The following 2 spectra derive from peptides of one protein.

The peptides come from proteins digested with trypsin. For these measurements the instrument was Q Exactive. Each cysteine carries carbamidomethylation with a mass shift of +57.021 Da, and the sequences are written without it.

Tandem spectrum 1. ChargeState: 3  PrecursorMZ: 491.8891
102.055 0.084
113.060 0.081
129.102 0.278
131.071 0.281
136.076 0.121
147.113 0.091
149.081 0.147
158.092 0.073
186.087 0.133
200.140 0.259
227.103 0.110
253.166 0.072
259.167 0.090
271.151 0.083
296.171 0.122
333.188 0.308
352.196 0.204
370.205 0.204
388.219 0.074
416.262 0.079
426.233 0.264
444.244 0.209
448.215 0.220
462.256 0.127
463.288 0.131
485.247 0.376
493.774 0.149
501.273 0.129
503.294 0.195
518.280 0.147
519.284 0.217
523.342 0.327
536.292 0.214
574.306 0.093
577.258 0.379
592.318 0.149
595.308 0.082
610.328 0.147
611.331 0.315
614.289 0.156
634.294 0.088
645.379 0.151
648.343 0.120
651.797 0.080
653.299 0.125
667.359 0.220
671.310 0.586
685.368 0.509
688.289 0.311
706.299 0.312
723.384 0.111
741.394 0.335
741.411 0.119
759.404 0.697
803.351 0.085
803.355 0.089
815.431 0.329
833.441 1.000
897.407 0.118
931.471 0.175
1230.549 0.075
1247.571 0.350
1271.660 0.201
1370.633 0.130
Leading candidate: NRVDEGPEEDSAR (99%)
Peak annotations:
- y3, 333.188
- y4, 448.215
- y5, 577.258
- y6, 706.299
- y7, 803.351
- b2, 271.151
- b4, 485.247
- b5, 614.289
- b6, 671.310
- b8, 897.407
- y1-NH3, 158.092
- y6-H2O, 688.289
- b6-H2O, 653.299
- imm. E, 102.055

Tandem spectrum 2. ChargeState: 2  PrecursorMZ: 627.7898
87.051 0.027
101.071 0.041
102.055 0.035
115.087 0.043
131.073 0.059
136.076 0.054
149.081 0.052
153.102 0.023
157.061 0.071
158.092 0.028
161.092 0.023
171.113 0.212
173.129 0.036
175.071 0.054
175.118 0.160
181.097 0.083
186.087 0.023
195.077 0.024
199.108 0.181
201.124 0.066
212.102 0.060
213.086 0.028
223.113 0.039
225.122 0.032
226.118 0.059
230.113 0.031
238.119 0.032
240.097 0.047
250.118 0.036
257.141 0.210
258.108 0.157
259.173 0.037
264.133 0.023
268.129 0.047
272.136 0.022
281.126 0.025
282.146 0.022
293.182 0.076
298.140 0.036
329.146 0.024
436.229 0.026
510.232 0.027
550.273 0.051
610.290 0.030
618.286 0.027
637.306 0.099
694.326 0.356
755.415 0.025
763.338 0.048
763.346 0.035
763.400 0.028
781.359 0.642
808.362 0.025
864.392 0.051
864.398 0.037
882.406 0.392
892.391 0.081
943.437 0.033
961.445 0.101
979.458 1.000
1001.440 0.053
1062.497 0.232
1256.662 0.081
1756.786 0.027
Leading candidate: SSTPTSGSNFNR (99%)
Peak annotations:
- y1, 175.118
- y3, 436.229
- y4, 550.273
- y5, 637.306
- y6, 694.326
- y7, 781.359
- y8, 882.406
- y9, 979.458
- b2, 175.071
- y1-NH3, 158.092
- y2-NH3, 272.136
- y7-H2O, 763.346
- y8-H2O, 864.398
- y9-H2O, 961.445
- y10-H2O, 1062.497
- b2-H2O, 157.061
- b3-H2O, 258.108
- internal TP-CO, 171.113
- internal TP-H2O, 181.097
- internal TP, 199.108

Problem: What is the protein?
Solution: ZFYVE26-like TPR repeats domain-containing protein (LOC112295824, A0A2K1IWX3, Physcomitrium patens).